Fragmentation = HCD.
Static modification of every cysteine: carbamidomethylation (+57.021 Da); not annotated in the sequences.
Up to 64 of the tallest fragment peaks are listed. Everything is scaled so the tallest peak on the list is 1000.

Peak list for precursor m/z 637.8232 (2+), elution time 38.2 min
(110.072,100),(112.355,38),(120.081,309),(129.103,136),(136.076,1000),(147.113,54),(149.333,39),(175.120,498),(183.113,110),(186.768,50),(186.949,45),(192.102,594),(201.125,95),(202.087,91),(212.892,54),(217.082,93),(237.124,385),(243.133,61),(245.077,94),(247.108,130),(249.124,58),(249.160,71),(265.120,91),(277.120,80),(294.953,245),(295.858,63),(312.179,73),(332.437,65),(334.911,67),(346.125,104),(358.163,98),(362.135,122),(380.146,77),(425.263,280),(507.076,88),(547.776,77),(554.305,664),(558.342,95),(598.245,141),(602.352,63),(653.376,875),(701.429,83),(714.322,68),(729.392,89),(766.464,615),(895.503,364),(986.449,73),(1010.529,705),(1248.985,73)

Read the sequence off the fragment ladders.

The precursor ion (m/z 637.8232, charge 2+) has a neutral mass of 1273.632 Da.

Stepping through the y ions from the C-terminus, beginning from water plus a proton (19.018):
y1 175.120: +156.102 = R
y2 312.179: +137.059 = H
y3 425.263: +113.084 = L/I
y4 554.305: +129.042 = E
y5 653.376: +99.071 = V
y6 766.464: +113.088 = L/I
y7 895.503: +129.039 = E
y8 1010.529: +115.026 = D
Beyond the last y ion, up to the whole peptide (MH+): 264.11 = a gap that could be T + Y

b ladder from the N-terminus, baseline proton = 1.007:
b2 265.120: +264.113 = a gap that could be T + Y
b3 380.146: +115.026 = D

Together the steps give <gap 264.113>DELVELHR, with each open stretch written as its mass. Leu and Ile weigh the same, so both are written L.

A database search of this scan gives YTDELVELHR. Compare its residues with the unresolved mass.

- YT: calculated 264.111, observed 264.113
Total: 1273.630 Da calculated, 1273.632 Da from the precursor.

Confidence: near certain
Fragment matches:
mz,ion
136.076,Imm-Y
653.376,y5
1010.529,y8
554.305,y4
766.464,y6
175.120,y1
237.124,a2
895.503,y7
425.263,y3
247.108,b2-H2O
362.135,b3-H2O
346.125,int. TDE
110.072,Imm-H
358.163,int. DEL
245.077,int. DE
217.082,int. TD
265.120,b2
547.776,y9-NH3^2+
380.146,b3
312.179,y2
243.133,int. EL